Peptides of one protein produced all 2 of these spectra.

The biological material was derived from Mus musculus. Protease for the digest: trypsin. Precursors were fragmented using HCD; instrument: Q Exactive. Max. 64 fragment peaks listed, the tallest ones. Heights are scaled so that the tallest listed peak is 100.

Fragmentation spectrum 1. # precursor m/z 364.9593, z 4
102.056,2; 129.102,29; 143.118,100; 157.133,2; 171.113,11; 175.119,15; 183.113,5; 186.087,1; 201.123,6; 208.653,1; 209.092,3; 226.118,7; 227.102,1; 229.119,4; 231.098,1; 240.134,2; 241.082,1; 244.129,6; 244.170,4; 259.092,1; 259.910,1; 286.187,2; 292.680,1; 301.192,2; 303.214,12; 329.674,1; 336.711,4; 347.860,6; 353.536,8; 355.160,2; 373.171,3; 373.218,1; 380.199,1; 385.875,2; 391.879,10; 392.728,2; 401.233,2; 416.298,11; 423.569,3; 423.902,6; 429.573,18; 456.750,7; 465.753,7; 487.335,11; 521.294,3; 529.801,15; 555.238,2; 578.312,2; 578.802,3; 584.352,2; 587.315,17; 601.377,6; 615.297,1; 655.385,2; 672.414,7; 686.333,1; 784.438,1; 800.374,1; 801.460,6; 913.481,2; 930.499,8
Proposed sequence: GILDKEEANAIKR 99%
What each peak is:
- 143.118: a2
- 429.573: y11^3+
- 587.315: y10^2+
- 175.119: y1
- 529.801: y9^2+
- 303.214: y2
- 171.113: b2
- 416.298: y3
- 487.335: y4
- 391.879: y10^3+
- 353.536: y9^3+
- 930.499: y8
- 456.750: y8-18^2+
- 465.753: y8^2+
- 672.414: y6
- 201.123: internal LD-28
- 801.460: y7
- 601.377: y5
- 244.129: internal DK
- 244.170: y4^2+
- 336.711: y6^2+
- 229.119: internal LD
- 578.802: y10-17^2+
- 373.171: internal DKE
- 913.481: y8-17
- 102.056: Imm-E
- 578.312: y10-18^2+
- 401.233: y7^2+
- 584.352: y5-17
- 286.187: y2-17
- 301.192: y5^2+
- 355.160: internal DKE-18
- 655.385: y6-17
- 784.438: y7-17
- 292.680: y5-17^2+
- 231.098: internal EE-28
- 208.653: y3^2+
- 241.082: internal EE-18
- 259.092: internal EE
- 186.087: internal AN

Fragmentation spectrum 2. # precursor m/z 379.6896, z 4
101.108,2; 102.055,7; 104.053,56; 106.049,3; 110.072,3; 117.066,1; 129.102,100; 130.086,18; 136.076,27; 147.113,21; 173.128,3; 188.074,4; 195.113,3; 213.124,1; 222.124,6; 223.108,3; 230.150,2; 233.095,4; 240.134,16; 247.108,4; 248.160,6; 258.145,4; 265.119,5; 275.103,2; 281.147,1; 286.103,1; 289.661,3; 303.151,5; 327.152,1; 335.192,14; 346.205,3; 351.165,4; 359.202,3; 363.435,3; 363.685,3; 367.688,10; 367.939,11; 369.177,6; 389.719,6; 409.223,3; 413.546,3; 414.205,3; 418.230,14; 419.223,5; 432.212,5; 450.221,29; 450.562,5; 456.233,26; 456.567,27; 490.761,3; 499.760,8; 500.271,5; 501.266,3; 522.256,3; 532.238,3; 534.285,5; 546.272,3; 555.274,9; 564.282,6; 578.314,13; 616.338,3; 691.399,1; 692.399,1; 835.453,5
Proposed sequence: MEKEYGSLKDSTK 99%
What each peak is:
- 129.102: y1-18
- 104.053: Imm-M
- 450.221: y4
- 136.076: Imm-Y
- 147.113: y1
- 130.086: y1-17
- 240.134: internal EK-18
- 418.230: y8^2+
- 335.192: y3
- 578.314: y5
- 555.274: y10-18^2+
- 499.760: y9^2+
- 102.055: Imm-E
- 248.160: y2
- 564.282: y10^2+
- 389.719: y7^2+
- 835.453: y8
- 432.212: y4-18
- 419.223: y11^3+
- 233.095: a2
- 258.145: internal EK
- 409.223: y8-18^2+
- 289.661: y5^2+
- 490.761: y9-18^2+
- 346.205: y6^2+
- 101.108: Imm-K
- 230.150: y2-18
- 281.147: y5-17^2+
- 691.399: y6

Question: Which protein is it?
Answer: Secretogranin-3 (Scg3, P47867).

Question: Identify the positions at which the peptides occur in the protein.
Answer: MEKEYGSLKDSTK (379-391), GILDKEEANAIKR (454-466).

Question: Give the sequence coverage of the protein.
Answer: The protein has 471 residues and they cover 26 of them (6%).